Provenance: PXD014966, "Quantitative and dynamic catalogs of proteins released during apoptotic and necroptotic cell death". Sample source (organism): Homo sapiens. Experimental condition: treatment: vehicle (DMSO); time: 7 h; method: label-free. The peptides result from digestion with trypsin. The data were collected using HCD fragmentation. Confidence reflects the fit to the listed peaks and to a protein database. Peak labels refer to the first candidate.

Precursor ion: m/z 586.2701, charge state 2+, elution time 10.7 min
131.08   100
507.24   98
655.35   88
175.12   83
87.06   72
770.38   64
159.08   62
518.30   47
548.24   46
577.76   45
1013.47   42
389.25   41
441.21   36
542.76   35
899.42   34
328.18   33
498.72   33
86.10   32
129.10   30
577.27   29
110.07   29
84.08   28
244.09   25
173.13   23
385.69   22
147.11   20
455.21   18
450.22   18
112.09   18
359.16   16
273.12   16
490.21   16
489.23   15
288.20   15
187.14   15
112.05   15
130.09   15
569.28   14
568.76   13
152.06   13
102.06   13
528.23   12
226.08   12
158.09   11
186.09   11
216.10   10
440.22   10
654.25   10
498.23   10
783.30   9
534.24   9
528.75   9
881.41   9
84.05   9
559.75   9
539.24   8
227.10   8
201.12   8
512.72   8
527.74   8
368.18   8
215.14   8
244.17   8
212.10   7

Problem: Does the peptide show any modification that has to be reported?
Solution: None to report.

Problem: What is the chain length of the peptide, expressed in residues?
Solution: 10 residues in total.

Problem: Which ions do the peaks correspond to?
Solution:
  131.08 a2+
  507.24 y8++
  655.35 y5+
  175.12 y1+
  87.06 immonium N
  770.38 y6+
  159.08 b2+
  518.30 y4+
  577.76 parent-NH3++
  1013.47 y8+
  389.25 y3+
  441.21 y7-H2O++
  542.76 y9++
  899.42 y7+
  328.18 y5++
  498.72 y8-NH3++
  86.10 immonium L/I
  577.27 parent-H2O++
  110.07 immonium H
  244.09 NE internal
  385.69 y6++
  450.22 y7++
  112.09 immonium R-NH3
  273.12 b3+
  490.21 b9-H2O++
  288.20 y2+
  187.14 TI-CO internal
  102.06 immonium E
  226.08 NE-H2O internal
  158.09 y1-NH3+
  186.09 AN internal
  216.10 NE-CO internal
  654.25 b6+
  498.23 y8-H2O++
  783.30 b7+
  534.24 y9-NH3++
  881.41 y7-H2O+
  84.05 immonium E-H2O
  215.14 TI internal

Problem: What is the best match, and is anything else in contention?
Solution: SANEDHETIR
Match confidence: almost certain, 99%